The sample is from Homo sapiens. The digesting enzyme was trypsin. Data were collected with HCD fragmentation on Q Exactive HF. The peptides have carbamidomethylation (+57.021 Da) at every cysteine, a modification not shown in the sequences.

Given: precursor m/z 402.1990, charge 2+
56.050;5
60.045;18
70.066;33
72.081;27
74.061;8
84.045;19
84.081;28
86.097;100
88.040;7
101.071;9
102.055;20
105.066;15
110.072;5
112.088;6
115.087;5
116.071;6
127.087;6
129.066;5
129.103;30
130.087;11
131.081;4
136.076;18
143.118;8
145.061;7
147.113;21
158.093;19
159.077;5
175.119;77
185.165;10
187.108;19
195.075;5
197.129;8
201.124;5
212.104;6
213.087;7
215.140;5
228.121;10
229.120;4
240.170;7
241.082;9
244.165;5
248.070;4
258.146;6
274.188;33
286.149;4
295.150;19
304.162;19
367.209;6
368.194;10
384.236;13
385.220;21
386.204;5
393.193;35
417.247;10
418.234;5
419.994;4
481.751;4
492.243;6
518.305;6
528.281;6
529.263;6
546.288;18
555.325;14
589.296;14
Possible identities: {"QEQEAAK": "fairly confident", "DVPSTER": "doubtful"}
Different peptides fit this precursor.
Mods: none | Molecular formula: C32H54N10O14 | Calculated mass: 802.3821 Da | Cleavages seen: 3 of 6 | Source protein: Cysteine--tRNA ligase, cytoplasmic (CARS1, P49589) | Location: 673-679 | Protein's organism: Homo sapiens | Residues whose order the peaks leave open: Q1-E2, E4-A6
Fragment ions (top candidate):
m/z 84.045: immonium E-H2O
m/z 84.081: immonium K-NH3
m/z 101.071: a1+
m/z 102.055: immonium E
m/z 129.103: y1-H2O+
m/z 130.087: y1-NH3+
m/z 147.113: y1+
m/z 201.124: y2-NH3+
m/z 241.082: b2-NH3+
m/z 393.193: parent-H2O++
m/z 418.234: y4+
m/z 528.281: y5-H2O+
m/z 529.263: y5-NH3+
m/z 546.288: y5+